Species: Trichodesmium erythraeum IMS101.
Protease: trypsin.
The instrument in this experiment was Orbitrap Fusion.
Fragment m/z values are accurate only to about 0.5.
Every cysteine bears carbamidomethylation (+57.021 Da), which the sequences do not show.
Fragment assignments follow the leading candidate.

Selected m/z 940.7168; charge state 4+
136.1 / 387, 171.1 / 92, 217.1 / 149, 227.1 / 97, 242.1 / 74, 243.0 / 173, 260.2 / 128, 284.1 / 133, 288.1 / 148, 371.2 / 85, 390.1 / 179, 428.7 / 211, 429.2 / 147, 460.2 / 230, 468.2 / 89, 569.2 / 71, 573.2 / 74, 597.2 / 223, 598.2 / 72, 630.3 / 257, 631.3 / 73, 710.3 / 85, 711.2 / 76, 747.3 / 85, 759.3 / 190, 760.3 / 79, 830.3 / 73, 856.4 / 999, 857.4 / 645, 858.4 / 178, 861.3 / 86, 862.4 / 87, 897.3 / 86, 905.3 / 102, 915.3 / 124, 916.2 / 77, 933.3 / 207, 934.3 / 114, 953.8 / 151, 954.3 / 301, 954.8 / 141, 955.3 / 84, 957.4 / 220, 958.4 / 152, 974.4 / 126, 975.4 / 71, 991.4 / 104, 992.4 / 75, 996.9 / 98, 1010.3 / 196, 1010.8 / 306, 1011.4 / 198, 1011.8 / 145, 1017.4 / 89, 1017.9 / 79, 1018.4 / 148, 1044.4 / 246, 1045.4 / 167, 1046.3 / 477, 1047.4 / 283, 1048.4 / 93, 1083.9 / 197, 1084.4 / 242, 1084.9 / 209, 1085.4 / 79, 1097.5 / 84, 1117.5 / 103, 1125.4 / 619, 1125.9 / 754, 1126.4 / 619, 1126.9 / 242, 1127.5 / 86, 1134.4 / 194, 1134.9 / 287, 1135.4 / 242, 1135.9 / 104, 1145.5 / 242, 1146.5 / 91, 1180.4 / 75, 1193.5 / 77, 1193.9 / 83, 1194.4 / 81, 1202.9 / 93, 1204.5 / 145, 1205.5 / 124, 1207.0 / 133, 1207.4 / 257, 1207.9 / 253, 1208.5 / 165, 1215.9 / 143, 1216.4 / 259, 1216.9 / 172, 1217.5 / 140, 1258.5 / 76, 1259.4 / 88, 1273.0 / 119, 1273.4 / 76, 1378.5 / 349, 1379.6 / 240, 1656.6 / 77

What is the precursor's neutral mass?
3758.838 Da. Working: subtract the proton mass 1.00728 from the m/z, then multiply by 4.

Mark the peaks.
| m/z | ion |
|---|---|
| 260.2 | y2 |
| 460.2 | y4 |
| 573.2 | y5 |
| 630.3 | y6 |
| 759.3 | y7 |
| 856.4 | y8 |
| 428.7 | y8++ |
| 957.4 | y9 |
| 1044.4 | y10 |
| 1145.5 | y11 |
| 1017.9 | y28+++ |
| 288.1 | b3 |
| 933.3 | b8 |
| 1046.3 | b9 |
| 1258.5 | b11 |
| 954.3 | b17++ |
| 1010.8 | b18++ |
| 1084.4 | b19++ |
| 1134.9 | b20++ |
| 1273.0 | b22++ |
| 242.1 | y2-H2O |
| 243.0 | y2-NH3 |
| 915.3 | b8-H2O |
| 1018.4 | a9 |
| 1125.4 | b10-H2O or b20-H2O++ |
| 1207.0 | b21-H2O++ or y22-H2O++ |
| 1215.9 | b21++ or y22++ |
| 136.1 | imm(Y) |
| 631.3 | y6 isotope |
| 760.3 | y7 isotope |
| 857.4 | y8 isotope |
| 916.2 | b8-H2O isotope |
| 934.3 | b8 isotope |
| 958.4 | y9 isotope |
| 1045.4 | y10 isotope |
| 1047.4 | b9 isotope |
| 1146.5 | y11 isotope |

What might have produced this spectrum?
SEAYEESHIPDAVNLHNIFTYLATSTPEGIAELK
Match confidence: 99%

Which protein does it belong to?
thiosulfate sulfurtransferase (Tery_4532, Q10W62), residues 43 to 76.

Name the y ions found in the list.
y2, y4, y5, y6, y7, y8, y9, y10, y11 and y28.

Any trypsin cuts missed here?
None.